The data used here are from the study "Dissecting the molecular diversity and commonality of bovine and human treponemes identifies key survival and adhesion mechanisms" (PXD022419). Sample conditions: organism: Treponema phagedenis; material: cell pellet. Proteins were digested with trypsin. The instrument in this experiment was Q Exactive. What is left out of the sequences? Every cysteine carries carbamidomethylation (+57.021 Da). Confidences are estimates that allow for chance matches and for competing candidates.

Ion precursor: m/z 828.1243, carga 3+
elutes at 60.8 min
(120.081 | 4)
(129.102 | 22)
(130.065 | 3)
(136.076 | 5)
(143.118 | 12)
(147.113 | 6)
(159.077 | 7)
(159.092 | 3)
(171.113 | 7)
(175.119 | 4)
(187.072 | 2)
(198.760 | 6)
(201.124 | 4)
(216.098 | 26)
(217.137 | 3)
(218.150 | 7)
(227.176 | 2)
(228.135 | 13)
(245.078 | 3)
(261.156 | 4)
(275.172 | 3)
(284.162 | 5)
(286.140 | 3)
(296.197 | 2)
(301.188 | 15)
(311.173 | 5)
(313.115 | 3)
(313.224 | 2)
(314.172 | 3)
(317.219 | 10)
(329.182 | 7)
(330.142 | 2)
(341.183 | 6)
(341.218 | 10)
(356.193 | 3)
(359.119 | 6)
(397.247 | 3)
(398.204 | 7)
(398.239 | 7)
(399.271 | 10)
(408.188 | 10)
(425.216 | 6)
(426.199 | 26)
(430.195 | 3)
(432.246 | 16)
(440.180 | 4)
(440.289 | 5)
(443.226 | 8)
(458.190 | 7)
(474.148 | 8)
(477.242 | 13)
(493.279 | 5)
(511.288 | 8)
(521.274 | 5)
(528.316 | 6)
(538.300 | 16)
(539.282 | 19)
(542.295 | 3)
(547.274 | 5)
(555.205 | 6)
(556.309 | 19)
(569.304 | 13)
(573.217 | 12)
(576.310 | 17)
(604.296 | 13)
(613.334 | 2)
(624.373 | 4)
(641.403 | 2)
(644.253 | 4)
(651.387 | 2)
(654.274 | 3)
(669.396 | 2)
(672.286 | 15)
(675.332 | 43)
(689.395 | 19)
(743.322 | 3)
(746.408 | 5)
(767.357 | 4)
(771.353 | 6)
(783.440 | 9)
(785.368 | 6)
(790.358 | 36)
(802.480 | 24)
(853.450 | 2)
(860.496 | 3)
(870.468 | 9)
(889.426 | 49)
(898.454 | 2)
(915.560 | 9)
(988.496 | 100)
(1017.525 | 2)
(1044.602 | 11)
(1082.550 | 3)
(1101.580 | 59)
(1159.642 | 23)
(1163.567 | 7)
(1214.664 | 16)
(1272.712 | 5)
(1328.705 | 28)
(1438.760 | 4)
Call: KALNDAGISPDKIDEILLVGGSTR
Posterior probability: 99%
Could also be: none
Formula: C107H184N30O37; Intensity explained: 16%; Backbone bonds with an ion: 15 of 23; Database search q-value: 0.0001; Protein: Chaperone protein DnaK (dnaK, A0A0B7GVT9); Order taken from the database: K1-L3, N4-D5, G7-I8, P10-D11, G20-T23
Labelled peaks: y1+ (175.12), y5+ (477.24), y6+ (576.31), y7+ (689.40), y8+ (802.48), y9+ (915.56), y10+ (1044.60), y11+ (1159.64), y12+ (1272.71), b3+ (313.22), b5+ (542.30), b6+ (613.33), b8+ (783.44), b9+ (870.47), b11+ (1082.55), b14+ (1438.76), b3-NH3+ (296.20), b9-NH3+ (853.45)
Another precursor seems to contribute: SAGINLIVVDAGDDVAK/2 at m/z 828.94, with y1+ (147.11), b2+ (159.08), b3+ (216.10), y2+ (218.15), y3+ (317.22), b4+ (329.18), y4+ (432.25), b5+ (443.23), y5+ (547.27), b6+ (556.31), y6+ (604.30), b7+ (669.40), y7+ (675.33), y8+ (790.36), y9+ (889.43), y10+ (988.50), y11+ (1101.58), y12+ (1214.66), y13+ (1328.71)